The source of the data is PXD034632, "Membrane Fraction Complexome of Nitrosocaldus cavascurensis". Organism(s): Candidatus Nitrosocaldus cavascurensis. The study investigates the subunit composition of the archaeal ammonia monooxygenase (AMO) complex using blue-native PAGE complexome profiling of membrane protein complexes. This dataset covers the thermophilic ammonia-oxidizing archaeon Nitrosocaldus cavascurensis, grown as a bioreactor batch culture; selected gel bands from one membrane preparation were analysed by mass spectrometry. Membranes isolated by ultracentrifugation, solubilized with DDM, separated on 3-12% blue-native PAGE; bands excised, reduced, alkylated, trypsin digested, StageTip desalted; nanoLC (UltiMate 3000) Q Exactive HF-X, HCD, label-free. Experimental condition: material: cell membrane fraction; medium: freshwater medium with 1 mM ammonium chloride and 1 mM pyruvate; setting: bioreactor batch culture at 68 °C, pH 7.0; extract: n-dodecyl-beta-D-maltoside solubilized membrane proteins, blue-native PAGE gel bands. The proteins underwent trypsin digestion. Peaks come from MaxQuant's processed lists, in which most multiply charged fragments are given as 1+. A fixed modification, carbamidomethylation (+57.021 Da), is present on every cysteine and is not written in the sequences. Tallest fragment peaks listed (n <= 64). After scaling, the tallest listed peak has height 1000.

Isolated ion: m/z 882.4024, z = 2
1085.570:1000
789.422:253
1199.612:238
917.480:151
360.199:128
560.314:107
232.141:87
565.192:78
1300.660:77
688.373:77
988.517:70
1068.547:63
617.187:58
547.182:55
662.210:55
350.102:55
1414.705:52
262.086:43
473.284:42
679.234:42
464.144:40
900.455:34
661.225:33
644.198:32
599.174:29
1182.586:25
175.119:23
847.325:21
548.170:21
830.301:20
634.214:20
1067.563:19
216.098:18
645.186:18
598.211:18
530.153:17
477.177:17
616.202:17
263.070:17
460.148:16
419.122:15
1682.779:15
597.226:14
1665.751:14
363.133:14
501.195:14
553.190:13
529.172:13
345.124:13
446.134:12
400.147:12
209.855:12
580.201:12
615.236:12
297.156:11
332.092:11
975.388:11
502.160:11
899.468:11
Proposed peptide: SDM[Oxidation]NTNPAQTQSIQGR
Estimated probability: 99%
Precursor error: -0.1 ppm
Intensity explained: 90%
Bonds covered: 13 of 15
Protein match: Putative Surface associated S-layer protein (NCAV_0187, A0A2K5AP30)
Interpreted peaks: y1 = 175.119; int(NT) = 216.098; y2 = 232.141; int(M[Oxidation]N) = 262.086; int(DM[Oxidation]) = 263.070; int(PAQ) = 297.156; b3-H2O = 332.092; int(M[Oxidation]NT-H2O) = 345.124; b3 = 350.102; y3 = 360.199; int(M[Oxidation]NT) = 363.133; b4-CH4SO = 400.147; b4-H2O = 446.134; b4 = 464.144; y4 = 473.284; int(M[Oxidation]NTN) = 477.177; b5-CH4SO = 501.195; b5-H2O = 547.182; b5-NH3 = 548.170; y5 = 560.314; b5 = 565.192; b6-CH4SO = 615.236; b6-H2O = 661.225; b6-NH3 = 662.210; b6 = 679.234; y6 = 688.373; y7 = 789.422; b8-NH3 = 830.301; b8 = 847.325; y8-H2O = 899.468; y8-NH3 = 900.455; y8 = 917.480; b9 = 975.388; y9 = 988.517; y10-H2O = 1067.563; y10-NH3 = 1068.547; y10 = 1085.570; y11-NH3 = 1182.586; y11 = 1199.612; y12 = 1300.660; y13 = 1414.705